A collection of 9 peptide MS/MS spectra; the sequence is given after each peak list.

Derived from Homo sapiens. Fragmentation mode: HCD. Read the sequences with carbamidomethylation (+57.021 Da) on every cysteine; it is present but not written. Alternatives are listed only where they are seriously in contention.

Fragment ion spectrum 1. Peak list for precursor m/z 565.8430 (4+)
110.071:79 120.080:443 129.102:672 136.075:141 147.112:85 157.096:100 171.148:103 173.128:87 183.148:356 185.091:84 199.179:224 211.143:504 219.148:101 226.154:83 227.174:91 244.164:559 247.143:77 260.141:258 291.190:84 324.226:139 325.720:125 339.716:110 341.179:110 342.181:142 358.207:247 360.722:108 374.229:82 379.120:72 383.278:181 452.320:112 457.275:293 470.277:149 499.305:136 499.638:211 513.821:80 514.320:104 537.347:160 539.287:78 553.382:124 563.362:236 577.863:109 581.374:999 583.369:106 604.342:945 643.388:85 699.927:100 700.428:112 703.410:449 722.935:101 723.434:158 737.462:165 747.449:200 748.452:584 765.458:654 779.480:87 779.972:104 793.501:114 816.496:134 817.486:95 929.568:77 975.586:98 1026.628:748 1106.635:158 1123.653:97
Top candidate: IIRPTPSPLMKPLLVFVNPK - 0.99
Fragment ions: imm F 120.080, y1-H2O 129.102, y1 147.112, int(PS-CO) 157.096, int(PL-CO) 183.148, int(PS) 185.091, a2 199.179, int(PL) 211.143, int(VF-CO) 219.148, y2-H2O 226.154, b2 227.174, y2 244.164, int(VF) 247.143, int(MK) 260.141, b5++ 291.190, int(PLL) 324.226, b6++ 339.716, y3-NH3 341.179, int(PLM) 342.181, y3 358.207, b7-H2O++ 374.229, b3 383.278, int(KPLL) 452.320, y4 457.275, y17++++ 470.277, y13+++ 499.305, y13+++ iso1 499.638, y9++ 513.821, a5 553.382, b5-H2O 563.362, y10++ 577.863, b5 581.374, y5 604.342, y11++ 643.388, y12++ 699.927, y12++ iso1 700.428, y6 703.410, b13++ 722.935, b13++ iso1 723.434, a7 737.462, b7-H2O 747.449, y13++ 748.452, b7 765.458, b14++ 779.480, y7 816.496, y8 929.568, b9 975.586, y9 1026.628, b10 1106.635

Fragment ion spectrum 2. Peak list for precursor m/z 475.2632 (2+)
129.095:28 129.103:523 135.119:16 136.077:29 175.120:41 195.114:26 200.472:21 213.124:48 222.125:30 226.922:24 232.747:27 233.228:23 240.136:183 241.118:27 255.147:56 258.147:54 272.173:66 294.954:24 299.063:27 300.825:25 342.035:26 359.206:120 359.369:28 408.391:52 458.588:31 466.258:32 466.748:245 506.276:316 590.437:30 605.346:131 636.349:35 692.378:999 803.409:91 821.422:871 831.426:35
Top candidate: KESVFSPR - 0.99
Fragment ions: y1 175.120, b2-H2O 240.136, b2-NH3 241.118, y2-NH3 255.147, b2 258.147, y2 272.173, y3 359.206, p-H2O++ 466.258, p-NH3++ 466.748, y4 506.276, y5 605.346, y6 692.378, y7-H2O 803.409, y7 821.422

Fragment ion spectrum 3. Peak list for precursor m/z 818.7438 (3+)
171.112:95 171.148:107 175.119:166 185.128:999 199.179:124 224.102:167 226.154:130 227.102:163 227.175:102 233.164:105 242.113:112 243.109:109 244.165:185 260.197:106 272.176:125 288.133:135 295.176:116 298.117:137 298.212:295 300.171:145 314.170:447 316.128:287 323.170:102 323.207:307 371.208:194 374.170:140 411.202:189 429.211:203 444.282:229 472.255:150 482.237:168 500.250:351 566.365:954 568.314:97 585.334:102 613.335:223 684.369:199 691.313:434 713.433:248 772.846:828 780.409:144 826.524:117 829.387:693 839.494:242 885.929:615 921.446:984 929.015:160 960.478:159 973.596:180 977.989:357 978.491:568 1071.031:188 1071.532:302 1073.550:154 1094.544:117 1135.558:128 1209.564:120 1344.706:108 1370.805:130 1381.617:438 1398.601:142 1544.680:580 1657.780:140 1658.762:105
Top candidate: ALEWLALIYWDDDKRYSPSL - 0.90
Fragment ions: b2 185.128, int(LI-CO) 199.179, int(LI) 227.175, int(EW-CO) 288.133, int(EW-H2O) 298.117, int(LAL) 298.212, b3 314.170, int(EW) 316.128, int(WLA) 371.208, int(LEW-H2O) 411.202, int(LEW) 429.211, a4 472.255, b4-H2O 482.237, b4 500.250, a5 585.334, b5 613.335, b6 684.369, y11++ 691.313, y12++ 772.846, y13++ 829.387, y14++ 885.929, y15++ 921.446, y16++ 977.989, y16++ iso1 978.491, y17++ 1071.031, y17++ iso1 1071.532, y18++ 1135.558, y11 1381.617, y12 1544.680, y13 1657.780

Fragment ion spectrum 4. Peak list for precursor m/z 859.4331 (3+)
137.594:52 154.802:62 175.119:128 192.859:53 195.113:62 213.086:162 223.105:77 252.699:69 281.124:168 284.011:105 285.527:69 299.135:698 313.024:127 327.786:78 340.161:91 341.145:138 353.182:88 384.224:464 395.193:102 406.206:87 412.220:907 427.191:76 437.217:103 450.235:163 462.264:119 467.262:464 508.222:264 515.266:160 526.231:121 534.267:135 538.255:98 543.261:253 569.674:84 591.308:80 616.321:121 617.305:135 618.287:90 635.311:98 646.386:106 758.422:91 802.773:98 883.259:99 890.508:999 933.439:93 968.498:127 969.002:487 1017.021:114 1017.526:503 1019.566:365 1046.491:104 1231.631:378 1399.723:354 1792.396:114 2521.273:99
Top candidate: PSNLMPPPNQTPAPDQ[+0.9840]PFALSTVR - 0.90
Fragment ions: y1 175.119, int(PP) 195.113, int(PD) 213.086, b3-H2O 281.124, b3 299.135, int(PNQ) 340.161, a4 384.224, b4-NH3 395.193, int(PPPN) 406.206, b4 412.220, int(PPNQ) 437.217, y4 462.264, a5 515.266, b5-NH3 526.231, int(PPPNQ) 534.267, b5 543.261, y11++ 616.321, int(PPPNQT) 635.311, y6 646.386, y8 890.508, y18++ 969.002, y19++ 1017.526, y9 1019.566, y11 1231.631, y13 1399.723

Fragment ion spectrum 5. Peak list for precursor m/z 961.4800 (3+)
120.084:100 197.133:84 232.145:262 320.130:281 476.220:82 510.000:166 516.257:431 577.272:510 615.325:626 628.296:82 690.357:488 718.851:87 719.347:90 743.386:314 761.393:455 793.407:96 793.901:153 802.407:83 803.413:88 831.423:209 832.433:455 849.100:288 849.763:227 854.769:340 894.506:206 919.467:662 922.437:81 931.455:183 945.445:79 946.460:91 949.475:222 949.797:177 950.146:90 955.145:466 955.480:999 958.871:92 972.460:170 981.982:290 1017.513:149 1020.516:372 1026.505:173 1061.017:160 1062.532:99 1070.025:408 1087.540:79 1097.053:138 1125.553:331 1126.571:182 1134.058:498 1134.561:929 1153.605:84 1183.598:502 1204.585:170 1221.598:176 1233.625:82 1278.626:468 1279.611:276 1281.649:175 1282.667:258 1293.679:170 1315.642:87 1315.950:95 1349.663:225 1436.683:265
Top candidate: SFFTSEHKIKQLSAGSNTSAALTEDGR - 0.90
Fragment ions: imm F 120.084, y2 232.145, y4 476.220, y5 577.272, y6 690.357, y15++ 718.851, y15++ iso1 719.347, y7-H2O 743.386, y7 761.393, y8 832.433, y9 919.467, b8-H2O 946.460, p-H2O+++ 955.480, b19-NH3++ 1017.513, y10 1020.516, b21++ 1097.053, y11 1134.561, b22++ 1153.605, y12-NH3 1204.585, y12 1221.598, y13 1278.626, y14 1349.663, y15 1436.683

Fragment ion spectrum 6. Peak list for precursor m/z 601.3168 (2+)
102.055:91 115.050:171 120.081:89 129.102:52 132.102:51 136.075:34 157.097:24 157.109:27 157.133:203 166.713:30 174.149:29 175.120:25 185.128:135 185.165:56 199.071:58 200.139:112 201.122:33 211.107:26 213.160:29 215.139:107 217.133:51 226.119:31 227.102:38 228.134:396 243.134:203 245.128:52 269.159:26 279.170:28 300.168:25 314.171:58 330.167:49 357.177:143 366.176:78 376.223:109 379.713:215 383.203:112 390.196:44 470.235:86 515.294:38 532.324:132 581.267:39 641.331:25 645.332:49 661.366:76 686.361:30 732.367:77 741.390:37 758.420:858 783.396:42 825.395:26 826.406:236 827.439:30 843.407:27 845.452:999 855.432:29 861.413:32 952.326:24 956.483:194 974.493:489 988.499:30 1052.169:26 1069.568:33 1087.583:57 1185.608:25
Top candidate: [+43.0058]-ALESPERPFL - 0.99
Fragment ions: imm E 102.055, b1 115.050, imm F 120.081, y1 132.102, a2 200.139, int(LE-CO) 215.139, int(PF-CO) 217.133, int(PE) 227.102, b2 228.134, int(LE) 243.134, int(PF) 245.128, y2 279.170, int(LES) 330.167, b3 357.177, y3 376.223, y6++ 379.713, int(PER) 383.203, int(SPER) 470.235, y4-NH3 515.294, y4 532.324, y5 661.366, y6-NH3 741.390, y6 758.420, b7 826.406, y7-H2O 827.439, y7 845.452, y8-H2O 956.483, y8 974.493, y9-H2O 1069.568, y9 1087.583

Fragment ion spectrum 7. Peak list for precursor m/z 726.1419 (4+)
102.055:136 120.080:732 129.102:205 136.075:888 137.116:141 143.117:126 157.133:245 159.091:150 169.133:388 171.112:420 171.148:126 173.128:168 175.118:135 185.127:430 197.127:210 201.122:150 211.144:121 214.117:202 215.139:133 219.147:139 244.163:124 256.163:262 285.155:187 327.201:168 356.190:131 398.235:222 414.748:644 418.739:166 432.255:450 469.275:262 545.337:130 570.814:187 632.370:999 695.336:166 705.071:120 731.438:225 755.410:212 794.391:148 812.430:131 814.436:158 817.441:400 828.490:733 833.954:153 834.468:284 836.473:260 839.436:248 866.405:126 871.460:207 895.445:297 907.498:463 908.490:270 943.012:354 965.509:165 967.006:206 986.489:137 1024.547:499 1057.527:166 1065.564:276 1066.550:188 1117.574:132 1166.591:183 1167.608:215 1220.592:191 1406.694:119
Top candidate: [+42.0106]-AAAAAAAQSVYAFSARPLAGGEPVSLGSLR - 0.90
Fragment ions: imm E 102.055, imm F 120.080, imm Y 136.075, int(LG-CO) 143.117, int(LA-CO) 157.133, int(PV-CO) 169.133, int(LG) 171.112, int(SL-CO) 173.128, y1 175.118, int(LA) 185.127, int(PV) 197.127, int(SL) 201.122, int(PL) 211.144, int(AAA) 214.117, int(AAAA) 285.155, y8++ 414.748, y4 432.255, y5 545.337, y6 632.370, y7 731.438, y8 828.490, y17++ 833.954, b18-H2O++ 871.460, y18++ 907.498, y19++ 943.012, y20++ 1024.547, y21-NH3++ 1065.564

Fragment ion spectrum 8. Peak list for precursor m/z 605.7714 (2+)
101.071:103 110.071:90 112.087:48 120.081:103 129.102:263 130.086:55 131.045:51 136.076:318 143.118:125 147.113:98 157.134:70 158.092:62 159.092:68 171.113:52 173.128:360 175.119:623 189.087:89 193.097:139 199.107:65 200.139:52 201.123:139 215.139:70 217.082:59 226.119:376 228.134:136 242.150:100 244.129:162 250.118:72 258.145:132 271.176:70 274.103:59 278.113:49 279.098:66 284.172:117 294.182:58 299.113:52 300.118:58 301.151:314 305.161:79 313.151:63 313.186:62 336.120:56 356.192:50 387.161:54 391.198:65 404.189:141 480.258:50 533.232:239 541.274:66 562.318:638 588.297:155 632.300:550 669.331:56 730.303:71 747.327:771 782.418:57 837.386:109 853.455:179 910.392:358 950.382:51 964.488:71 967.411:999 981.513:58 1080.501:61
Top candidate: [+43.0058]-SLGYDVENDR - 0.99
Fragment ions: imm R-NH3 112.087, b1 131.045, imm Y 136.076, int(LG-CO) 143.118, y1-NH3 158.092, int(LG) 171.113, y1 175.119, b2-H2O 226.119, b2 244.129, int(YD) 279.098, b3 301.151, int(GYD) 336.120, y3-NH3 387.161, y3 404.189, y4 533.232, y5 632.300, y6-NH3 730.303, y6 747.327, y7 910.392, y8-NH3 950.382, y8 967.411, y9 1080.501

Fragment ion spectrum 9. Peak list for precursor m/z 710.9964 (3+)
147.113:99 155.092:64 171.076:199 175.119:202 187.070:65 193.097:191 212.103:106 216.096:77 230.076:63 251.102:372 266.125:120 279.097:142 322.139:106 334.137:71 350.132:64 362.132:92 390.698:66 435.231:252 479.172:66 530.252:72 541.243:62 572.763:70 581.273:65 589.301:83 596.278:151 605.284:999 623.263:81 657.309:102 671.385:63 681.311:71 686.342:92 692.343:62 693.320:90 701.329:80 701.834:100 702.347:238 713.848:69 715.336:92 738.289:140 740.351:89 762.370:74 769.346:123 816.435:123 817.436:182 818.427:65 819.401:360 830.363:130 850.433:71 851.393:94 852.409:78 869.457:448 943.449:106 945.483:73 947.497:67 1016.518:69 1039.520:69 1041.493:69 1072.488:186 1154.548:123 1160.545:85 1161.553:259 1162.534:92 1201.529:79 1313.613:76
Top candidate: DYTNPNLSGQGDPGSNPNKR - 0.90
Fragment ions: y1 175.119, int(NP) 212.103, int(TN) 216.096, a2 251.102, b2 279.097, b3-H2O 362.132, y8++ 435.231, y12-NH3++ 605.284, y13++ 657.309, y14++ 713.848, y15-NH3++ 762.370, y16++ 819.401, y8 869.457, y10 1041.493, y13 1313.613